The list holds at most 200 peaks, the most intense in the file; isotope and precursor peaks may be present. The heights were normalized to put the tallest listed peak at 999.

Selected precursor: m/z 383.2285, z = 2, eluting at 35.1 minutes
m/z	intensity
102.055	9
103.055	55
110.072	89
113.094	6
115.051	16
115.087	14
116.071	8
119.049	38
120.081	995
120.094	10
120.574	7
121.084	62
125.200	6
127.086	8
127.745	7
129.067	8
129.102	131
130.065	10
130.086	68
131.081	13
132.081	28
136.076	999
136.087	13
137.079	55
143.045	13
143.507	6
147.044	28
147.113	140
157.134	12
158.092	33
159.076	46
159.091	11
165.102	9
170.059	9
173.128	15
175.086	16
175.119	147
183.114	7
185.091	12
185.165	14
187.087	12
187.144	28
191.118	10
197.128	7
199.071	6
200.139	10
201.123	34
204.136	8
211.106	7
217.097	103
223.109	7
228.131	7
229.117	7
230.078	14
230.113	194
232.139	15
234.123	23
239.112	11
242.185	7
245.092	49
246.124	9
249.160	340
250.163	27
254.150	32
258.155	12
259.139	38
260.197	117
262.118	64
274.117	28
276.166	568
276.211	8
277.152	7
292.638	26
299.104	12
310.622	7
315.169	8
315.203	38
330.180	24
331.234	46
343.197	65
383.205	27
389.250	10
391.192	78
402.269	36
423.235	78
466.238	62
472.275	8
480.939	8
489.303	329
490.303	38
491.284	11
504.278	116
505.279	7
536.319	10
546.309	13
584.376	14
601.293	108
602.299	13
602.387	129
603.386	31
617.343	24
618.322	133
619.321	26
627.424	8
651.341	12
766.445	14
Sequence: YLSAALK - 99%
PTMs: none
Theoretical neutral mass: 764.4432 Da
Precursor mass error: -1.0 ppm
Share of listed intensity explained: 42%
Organism: Homo sapiens
Precursor neutral mass: 764.442 Da
Order taken from the database: none
Ion assignments: [(136.076, "imm(Y)"), (249.160, "a2"), (489.303, "y5"), (230.113, "int. SAA"), (147.113, "y1"), (129.102, "y1-H2O"), (602.387, "y6"), (260.197, "y2"), (130.086, "y1-NH3"), (343.197, "int. LSAA"), (137.079, "imm(Y) isotope"), (331.234, "y3"), (490.303, "y5 isotope"), (402.269, "y4"), (603.386, "y6 isotope"), (250.163, "a2 isotope"), (584.376, "y6-H2O"), (472.275, "y5-NH3"), (242.185, "y2-H2O"), (277.152, "b2")]

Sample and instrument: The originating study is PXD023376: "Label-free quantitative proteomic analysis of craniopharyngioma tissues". The sample under study is from Homo sapiens. The digesting enzyme was trypsin. These are HCD spectra acquired on Q Exactive Plus.